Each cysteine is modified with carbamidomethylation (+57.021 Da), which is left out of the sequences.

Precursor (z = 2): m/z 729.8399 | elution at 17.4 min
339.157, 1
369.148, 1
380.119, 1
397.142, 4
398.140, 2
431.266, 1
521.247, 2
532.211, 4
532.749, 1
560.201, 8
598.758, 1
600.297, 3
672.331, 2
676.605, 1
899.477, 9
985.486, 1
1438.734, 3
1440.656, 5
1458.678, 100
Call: DGSHYPIEENVAK (strong)
PTMs: none
Chemical formula: C63H95N17O23
Calculated mass: 1457.6787 Da
Mass error: -9.2 ppm
Backbone bonds with an ion: 5 of 12
Peptide ends: one end was not made by the enzyme
Fragment matches:
a4 369.148
b4 397.142
y4 431.266
a5 532.211
b5 560.201
y10++ 600.297
y12++ 672.331
y8 899.477
precursor 1458.678

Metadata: Enzyme: trypsin.